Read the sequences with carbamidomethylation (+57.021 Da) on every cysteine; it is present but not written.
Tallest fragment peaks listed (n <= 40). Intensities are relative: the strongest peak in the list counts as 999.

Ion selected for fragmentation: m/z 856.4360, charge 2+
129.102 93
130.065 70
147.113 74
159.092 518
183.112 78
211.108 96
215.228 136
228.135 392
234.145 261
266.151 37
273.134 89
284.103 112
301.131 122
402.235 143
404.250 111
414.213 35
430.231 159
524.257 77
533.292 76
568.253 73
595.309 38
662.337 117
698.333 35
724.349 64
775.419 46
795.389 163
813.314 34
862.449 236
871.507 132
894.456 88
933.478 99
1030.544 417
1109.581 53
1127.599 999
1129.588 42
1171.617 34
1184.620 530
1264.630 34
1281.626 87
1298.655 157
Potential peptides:
1) LNWNGPPASLEEAVSK: firm
Modified residues: none
Molecular formula: C76H118N20O25
Error: -0.1 ppm
Intensity explained: 77%
Protein: Lactotransferrin (Ltf, P08071)
Position in protein: 154-169
Observed mass: 1710.857 Da
Termini: one end was not made by the enzyme
Order not fixed by the main ion series: L1-N2, A13-V14
Fragment assignments: 129.102: y1-H2O, 147.113: y1, 159.092: imm(W), 211.108: b2-NH3, 228.135: b2, 234.145: y2, 266.151: int PPA, 273.134: int NW-CO, 301.131: int NW, 404.250: y4, 414.213: b3, 533.292: y5, 568.253: b5-NH3, 595.309: int PPASLE, 662.337: y6, 775.419: y7, 862.449: y8, 933.478: y9, 1030.544: y10, 1109.581: y11-H2O, 1127.599: y11, 1184.620: y12, 1281.626: y13-NH3, 1298.655: y13

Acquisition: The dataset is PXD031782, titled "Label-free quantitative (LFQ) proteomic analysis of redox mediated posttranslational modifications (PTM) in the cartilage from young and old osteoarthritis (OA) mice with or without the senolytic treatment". Sample origin: Mus musculus. Conditions of this sample: strain: C57BL/6; material: knee joint cartilage; health: osteoarthritis (anterior cruciate ligament transection). Proteins were cut into peptides with trypsin. Data were collected on Q Exactive HF.